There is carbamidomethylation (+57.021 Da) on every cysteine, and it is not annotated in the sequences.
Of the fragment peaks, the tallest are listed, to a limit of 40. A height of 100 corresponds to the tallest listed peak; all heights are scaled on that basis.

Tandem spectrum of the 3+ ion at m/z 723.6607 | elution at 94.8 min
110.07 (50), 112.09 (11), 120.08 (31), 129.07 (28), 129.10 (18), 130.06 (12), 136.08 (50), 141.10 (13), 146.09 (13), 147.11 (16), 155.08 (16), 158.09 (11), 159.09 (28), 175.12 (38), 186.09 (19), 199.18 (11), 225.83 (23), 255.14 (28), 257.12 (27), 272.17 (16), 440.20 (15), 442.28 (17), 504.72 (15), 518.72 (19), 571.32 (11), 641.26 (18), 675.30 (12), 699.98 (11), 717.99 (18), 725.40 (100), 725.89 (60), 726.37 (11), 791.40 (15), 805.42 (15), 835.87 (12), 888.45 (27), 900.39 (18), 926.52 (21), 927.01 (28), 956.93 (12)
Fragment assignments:
- 175.12: y1 +R
- 272.17: y2 +P
- 442.28: y4 +VA
- 571.32: y5 +E
- 791.40: y7 +GY
- 888.45: y8 +P
- 835.87: y14 2+
- 900.39: y15 2+ +E
- 956.93: y16 2+ +L
- 699.98: y18 3+ +GQ
- 129.07: b2 +AG
- 257.12: b3 +Q
- 158.09: y1-NH3
- 255.14: y2-NH3
- 717.99: precursor-NH3 3+
- 112.09: imm R-NH3
- 136.08: imm Y
- 159.09: imm W
Rank 1: AGQLEAWLEMNPGYEVAPR and a calcium ion in place of two protons (+37.947 Da), position not fixed by the fragments (0.90)
Precursor neutral mass: 2167.960 Da

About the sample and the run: Sample: Homo sapiens. Conditions of this sample: strain: Expi293F; material: purified recombinant PBAF complex bound to acetylated nucleosome; treatment: DSS cross-linking with ADP-BeF3. The enzyme used for digestion was trypsin. MS2 spectra: HCD, acquired on Q Exactive.